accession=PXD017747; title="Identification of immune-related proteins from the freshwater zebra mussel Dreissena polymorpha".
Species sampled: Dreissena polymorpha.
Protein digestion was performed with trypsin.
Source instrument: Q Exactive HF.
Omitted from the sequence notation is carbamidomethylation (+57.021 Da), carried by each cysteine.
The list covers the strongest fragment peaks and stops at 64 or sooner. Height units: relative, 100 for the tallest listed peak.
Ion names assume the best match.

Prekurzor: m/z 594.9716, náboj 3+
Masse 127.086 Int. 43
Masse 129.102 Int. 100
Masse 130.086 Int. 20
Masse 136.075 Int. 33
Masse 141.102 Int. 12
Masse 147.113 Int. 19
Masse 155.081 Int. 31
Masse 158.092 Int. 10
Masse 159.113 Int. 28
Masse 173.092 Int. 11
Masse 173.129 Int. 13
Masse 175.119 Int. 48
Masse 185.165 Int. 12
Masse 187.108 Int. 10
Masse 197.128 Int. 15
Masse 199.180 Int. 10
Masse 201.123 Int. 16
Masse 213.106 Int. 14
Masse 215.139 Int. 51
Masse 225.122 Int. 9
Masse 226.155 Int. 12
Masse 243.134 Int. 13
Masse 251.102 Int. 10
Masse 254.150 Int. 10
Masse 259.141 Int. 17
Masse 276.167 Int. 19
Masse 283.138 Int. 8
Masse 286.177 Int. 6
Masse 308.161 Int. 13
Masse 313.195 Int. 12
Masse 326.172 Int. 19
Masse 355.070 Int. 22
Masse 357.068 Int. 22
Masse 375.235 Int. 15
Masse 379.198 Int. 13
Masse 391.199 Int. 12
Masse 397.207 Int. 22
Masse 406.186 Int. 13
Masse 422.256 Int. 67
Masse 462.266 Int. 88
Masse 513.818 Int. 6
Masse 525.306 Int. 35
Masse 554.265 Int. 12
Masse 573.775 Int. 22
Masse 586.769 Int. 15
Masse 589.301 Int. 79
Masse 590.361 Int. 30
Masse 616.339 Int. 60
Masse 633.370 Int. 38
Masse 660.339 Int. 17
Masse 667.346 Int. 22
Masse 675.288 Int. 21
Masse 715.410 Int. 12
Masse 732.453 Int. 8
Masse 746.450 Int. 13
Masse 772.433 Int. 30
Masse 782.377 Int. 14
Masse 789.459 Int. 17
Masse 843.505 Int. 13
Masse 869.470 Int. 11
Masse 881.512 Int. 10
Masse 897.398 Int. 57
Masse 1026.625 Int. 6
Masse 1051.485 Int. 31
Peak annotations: y1 +R = 175.119, y3 +VT = 375.235, y4 +S = 462.266, y5 +K[+43.0058] = 633.370, y7 +GV = 789.459, b2 +KF = 276.167, b3 +D = 391.199, b4 +Y = 554.265, b5 +L = 667.346, b6 +D = 782.377, b7 +D = 897.398, b9 +PG = 1051.485, y1-17 = 158.092, y5-17 = 616.339, y6-17 = 715.410, y7-17 = 772.433, y8-17 = 869.470, b2-17 = 259.141, prec-17^3+ = 589.301, int PG-28 = 127.086, int PG = 155.081, int SV-28 = 159.113, int VT-28 = 173.129, int SV = 187.108, int VT = 201.123, int PGV = 254.150, imm. Y = 136.075
Rank 1: KFDYLDDPGVK[+43.0058]SVTR (confidence 0.90)
Mods: carbamylation on K11; Elemental formula: C79H123N21O26; Error: -1.0 ppm; Bond coverage: 12 of 14; Species: Dreissena polymorpha; Stretches of unproven order: K1-F2, V13-T14